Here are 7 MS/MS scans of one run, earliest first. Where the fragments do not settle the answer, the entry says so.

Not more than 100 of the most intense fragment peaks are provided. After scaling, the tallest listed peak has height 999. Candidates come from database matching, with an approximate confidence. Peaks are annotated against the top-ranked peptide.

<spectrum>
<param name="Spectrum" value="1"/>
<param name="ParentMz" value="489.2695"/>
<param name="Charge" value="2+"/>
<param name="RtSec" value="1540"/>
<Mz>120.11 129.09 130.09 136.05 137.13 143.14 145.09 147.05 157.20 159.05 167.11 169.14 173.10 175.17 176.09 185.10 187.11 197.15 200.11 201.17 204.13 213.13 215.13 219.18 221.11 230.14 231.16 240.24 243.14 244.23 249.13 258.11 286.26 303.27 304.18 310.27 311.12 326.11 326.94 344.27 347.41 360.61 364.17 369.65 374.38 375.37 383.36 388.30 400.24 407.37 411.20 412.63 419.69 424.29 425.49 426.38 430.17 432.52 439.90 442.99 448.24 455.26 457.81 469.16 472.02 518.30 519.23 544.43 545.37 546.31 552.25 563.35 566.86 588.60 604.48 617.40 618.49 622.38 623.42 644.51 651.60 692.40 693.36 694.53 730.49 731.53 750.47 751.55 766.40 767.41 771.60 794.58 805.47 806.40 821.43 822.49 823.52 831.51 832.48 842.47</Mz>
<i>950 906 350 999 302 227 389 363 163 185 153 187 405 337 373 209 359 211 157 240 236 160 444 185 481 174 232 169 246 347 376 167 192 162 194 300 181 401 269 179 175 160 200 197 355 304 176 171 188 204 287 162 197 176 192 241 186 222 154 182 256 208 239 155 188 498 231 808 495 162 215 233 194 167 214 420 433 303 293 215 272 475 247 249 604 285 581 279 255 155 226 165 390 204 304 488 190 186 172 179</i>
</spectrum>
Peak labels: none made
Putative peptide: no peptide assigned
Neutral mass: 976.524 Da

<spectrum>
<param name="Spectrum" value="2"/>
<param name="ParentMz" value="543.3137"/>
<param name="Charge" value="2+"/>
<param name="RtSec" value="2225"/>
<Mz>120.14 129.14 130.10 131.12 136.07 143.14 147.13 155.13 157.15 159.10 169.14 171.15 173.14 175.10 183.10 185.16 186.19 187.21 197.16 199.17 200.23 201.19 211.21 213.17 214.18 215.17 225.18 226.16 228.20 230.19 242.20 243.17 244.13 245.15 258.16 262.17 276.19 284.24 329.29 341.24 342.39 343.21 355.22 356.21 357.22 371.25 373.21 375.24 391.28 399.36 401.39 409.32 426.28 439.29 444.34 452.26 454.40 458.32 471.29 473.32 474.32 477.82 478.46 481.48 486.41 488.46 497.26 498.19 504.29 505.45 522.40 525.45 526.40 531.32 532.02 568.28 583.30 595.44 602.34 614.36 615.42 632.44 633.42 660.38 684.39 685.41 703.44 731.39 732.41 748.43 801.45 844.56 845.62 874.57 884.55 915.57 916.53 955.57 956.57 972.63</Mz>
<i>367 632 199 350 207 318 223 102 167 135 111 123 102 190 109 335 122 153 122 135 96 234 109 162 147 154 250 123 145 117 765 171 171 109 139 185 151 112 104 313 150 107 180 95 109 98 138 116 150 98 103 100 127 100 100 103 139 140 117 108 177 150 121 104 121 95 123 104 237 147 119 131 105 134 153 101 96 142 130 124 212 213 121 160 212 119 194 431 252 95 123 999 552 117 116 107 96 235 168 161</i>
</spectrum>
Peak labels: 147.13 -> y1, 262.17 -> y2, 391.28 -> y3, 504.29 -> y4, 632.44 -> y5, 731.39 -> y6, 844.56 -> y7, 972.63 -> y8, 242.20 -> b2, 355.22 -> b3, 454.40 -> b4, 129.14 -> y1-H2O, 373.21 -> y3-H2O, 614.36 -> y5-H2O, 955.57 -> y8-NH3, 225.18 -> b2-NH3, 732.41 -> y6 M+1, 845.62 -> y7 M+1, 956.57 -> y8-NH3 M+1
Putative peptide: IQLVQIEDK
Match confidence: 0.99
Elemental formula: C48H84N12O16
Precursor mass error: +0.0 ppm
Source protein: Tropomyosin (A0A913X8Z2)
Neutral mass: 1084.613 Da

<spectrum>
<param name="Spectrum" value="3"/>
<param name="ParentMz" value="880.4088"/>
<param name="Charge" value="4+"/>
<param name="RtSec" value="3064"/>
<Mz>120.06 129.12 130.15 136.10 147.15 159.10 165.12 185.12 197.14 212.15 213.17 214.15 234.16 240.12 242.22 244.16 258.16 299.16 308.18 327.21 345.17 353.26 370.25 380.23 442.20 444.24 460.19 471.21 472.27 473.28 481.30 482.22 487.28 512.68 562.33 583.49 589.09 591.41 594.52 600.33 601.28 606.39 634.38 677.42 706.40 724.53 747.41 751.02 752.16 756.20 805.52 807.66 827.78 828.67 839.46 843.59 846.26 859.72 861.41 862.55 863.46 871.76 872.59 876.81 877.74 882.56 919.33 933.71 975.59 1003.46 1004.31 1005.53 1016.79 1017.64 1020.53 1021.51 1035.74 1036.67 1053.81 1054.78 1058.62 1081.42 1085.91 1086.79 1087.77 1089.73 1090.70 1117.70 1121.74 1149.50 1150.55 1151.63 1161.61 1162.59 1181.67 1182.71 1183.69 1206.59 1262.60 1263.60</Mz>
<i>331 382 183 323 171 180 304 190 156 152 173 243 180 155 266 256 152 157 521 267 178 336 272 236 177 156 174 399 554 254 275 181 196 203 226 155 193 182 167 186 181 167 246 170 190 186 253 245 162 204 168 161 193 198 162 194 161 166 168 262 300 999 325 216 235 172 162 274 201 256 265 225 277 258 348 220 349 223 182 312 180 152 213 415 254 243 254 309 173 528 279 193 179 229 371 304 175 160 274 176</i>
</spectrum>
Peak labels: 147.15 -> y1, 472.27 -> y4, 600.33 -> y5, 1181.67 -> y10, 933.71 -> y16^2, 1035.74 -> y18^2, 1121.74 -> y20^2, 308.18 -> b2, 471.21 -> b3, 634.38 -> b4, 747.41 -> b5, 861.41 -> b7, 1206.59 -> b10, 1054.78 -> b19^2, 129.12 -> y1-H2O, 258.16 -> y2-H2O, 120.06 -> Imm-F, 136.10 -> Imm-Y, 1182.71 -> y10 M+1
Putative peptide: FC(+57.02)YYIGGTEDAATGM(+15.99)LNEVTKPM(+15.99)SYSKPVEK
Match confidence: 0.99
Elemental formula: C154H236N36O52S3
Precursor mass error: -0.9 ppm
Source protein: Mesencephalic astrocyte-derived neurotrophic factor homolog (A0A913X2Y7)
Neutral mass: 3517.606 Da

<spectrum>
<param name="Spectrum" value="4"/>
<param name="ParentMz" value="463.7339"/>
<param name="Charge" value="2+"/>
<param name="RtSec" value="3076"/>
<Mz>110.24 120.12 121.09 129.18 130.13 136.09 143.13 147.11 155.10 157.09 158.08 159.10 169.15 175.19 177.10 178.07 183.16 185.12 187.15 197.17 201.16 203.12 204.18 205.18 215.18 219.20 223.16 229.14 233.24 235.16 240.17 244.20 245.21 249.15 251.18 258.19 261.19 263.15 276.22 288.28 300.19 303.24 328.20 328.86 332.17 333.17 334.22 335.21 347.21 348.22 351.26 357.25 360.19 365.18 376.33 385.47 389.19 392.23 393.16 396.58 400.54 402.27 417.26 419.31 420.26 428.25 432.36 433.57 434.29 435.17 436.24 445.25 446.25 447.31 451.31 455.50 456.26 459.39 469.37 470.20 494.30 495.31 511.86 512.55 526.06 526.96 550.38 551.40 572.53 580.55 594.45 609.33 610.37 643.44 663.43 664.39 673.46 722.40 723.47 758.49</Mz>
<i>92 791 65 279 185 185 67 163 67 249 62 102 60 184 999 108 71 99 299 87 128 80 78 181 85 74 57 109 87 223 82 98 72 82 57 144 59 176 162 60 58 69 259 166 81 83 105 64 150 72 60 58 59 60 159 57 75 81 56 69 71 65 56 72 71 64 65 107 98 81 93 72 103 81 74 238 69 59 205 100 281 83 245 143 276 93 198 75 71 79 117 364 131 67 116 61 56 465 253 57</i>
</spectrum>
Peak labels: 147.11 -> y1, 276.22 -> y2, 347.21 -> y3, 494.30 -> y4, 609.33 -> y5, 722.40 -> y6, 205.18 -> b2, 129.18 -> y1-H2O, 258.19 -> y2-H2O, 187.15 -> b2-H2O, 300.19 -> b3-H2O, 177.10 -> a2, 120.12 -> Imm-F, 495.31 -> y4 M+1, 610.37 -> y5 M+1, 723.47 -> y6 M+1
Putative peptide: GFLDFAEK
Match confidence: 0.99
Elemental formula: C44H63N9O13
Precursor mass error: -1.4 ppm
Source protein: DUF924-domain-containing protein (A0A913Y268)
Neutral mass: 925.453 Da

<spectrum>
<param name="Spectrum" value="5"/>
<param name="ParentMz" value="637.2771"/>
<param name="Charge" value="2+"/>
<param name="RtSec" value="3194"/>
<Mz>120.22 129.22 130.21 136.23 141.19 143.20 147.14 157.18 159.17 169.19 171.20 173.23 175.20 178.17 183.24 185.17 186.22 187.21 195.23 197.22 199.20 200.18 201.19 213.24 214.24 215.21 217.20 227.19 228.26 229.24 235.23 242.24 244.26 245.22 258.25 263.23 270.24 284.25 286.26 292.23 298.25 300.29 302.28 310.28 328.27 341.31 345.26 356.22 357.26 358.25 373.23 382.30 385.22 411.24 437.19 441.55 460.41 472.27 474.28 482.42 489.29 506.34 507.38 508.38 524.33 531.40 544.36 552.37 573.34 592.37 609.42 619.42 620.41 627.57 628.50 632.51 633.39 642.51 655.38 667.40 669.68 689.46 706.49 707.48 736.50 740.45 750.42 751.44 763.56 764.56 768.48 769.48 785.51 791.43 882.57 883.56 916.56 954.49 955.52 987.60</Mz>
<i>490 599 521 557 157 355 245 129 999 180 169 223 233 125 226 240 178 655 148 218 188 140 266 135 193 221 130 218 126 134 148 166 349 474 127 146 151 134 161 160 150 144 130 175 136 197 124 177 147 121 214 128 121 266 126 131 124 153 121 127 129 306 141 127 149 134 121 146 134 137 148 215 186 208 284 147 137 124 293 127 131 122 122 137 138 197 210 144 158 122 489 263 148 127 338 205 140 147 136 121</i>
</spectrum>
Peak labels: 263.23 -> y2, 506.34 -> y4, 619.42 -> y5, 195.23 -> b2, 310.28 -> b3, 411.24 -> b4, 655.38 -> b6, 768.48 -> b7, 954.49 -> b8, 292.23 -> b3-H2O, 750.42 -> b7-H2O, 628.50 -> precursor-H2O^2, 120.22 -> Imm-F, 159.17 -> Imm-W, 769.48 -> b7 M+1
Putative peptide: GHDTPFIWGED
Match confidence: 0.85
Elemental formula: C58H76N14O19
Precursor mass error: -1.2 ppm
Source protein: Enoyl-CoA delta isomerase 1, mitochondrial (A0A913X8H1)
Neutral mass: 1272.540 Da

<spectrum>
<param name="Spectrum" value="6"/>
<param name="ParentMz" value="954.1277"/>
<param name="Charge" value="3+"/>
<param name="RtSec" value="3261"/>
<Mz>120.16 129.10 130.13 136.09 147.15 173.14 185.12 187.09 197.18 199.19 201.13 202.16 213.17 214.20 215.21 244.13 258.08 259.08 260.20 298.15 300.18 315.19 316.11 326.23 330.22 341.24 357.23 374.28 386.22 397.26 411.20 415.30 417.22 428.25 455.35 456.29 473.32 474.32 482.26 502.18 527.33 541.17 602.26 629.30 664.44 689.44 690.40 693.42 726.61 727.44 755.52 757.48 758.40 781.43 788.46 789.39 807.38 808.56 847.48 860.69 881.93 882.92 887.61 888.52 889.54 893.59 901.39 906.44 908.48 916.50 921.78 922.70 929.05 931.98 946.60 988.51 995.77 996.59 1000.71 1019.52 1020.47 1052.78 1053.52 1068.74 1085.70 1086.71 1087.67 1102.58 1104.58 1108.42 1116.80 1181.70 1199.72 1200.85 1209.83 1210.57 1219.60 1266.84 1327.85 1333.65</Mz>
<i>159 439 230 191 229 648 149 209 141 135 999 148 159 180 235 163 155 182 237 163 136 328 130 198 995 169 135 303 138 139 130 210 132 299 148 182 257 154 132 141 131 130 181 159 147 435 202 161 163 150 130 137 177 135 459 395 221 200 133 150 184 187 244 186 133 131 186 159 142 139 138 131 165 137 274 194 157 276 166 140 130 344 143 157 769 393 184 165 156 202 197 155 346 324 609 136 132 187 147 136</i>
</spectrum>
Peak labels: none made
Putative peptide: not identified
Neutral mass: 2859.361 Da

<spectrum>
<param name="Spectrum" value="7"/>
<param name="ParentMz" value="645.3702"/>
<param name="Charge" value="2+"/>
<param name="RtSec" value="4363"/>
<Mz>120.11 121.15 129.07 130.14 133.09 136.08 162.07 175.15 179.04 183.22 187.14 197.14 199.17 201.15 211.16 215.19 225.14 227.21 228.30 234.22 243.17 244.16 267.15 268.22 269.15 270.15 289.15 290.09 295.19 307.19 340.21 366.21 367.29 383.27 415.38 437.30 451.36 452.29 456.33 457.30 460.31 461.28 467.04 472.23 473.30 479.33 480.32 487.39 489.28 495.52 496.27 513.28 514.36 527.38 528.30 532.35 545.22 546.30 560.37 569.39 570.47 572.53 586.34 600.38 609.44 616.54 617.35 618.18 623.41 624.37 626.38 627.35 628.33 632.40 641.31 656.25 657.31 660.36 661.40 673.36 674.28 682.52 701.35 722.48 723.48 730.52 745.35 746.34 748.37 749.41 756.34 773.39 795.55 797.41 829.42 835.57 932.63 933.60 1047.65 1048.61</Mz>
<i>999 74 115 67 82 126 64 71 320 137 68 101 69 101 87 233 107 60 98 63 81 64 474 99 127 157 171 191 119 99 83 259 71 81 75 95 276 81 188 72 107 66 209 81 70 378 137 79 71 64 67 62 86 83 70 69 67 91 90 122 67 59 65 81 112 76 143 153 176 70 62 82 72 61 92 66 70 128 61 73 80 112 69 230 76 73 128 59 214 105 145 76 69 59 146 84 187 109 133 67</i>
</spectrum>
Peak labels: 234.22 -> y2, 460.31 -> y4, 623.41 -> y5, 722.48 -> y6, 835.57 -> y7, 932.63 -> y8, 467.04 -> y8^2, 1047.65 -> y9, 243.17 -> b2, 129.07 -> y1-H2O, 225.14 -> b2-H2O, 340.21 -> b3-H2O, 437.30 -> b4-H2O, 215.19 -> a2, 136.08 -> Imm-Y, 624.37 -> y5 M+1, 723.48 -> y6 M+1, 933.60 -> y8 M+1, 1048.61 -> y9 M+1
Putative peptide: ELDPLVYLLSK
Match confidence: 0.90
Elemental formula: C61H100N12O18
Precursor mass error: -1.6 ppm
Source protein: Uncharacterized protein (A0A913WYH8)
Neutral mass: 1288.726 Da

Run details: The sample was obtained from Exaiptasia diaphana. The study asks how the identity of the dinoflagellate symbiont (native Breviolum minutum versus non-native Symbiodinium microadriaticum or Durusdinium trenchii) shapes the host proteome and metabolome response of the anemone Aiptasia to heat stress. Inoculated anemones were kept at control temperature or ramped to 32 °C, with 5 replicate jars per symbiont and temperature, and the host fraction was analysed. Digestion enzyme: trypsin. These are HCD spectra acquired on Orbitrap Fusion Lumos. Low-resolution MS/MS; allow 0.5 m/z on fragment masses.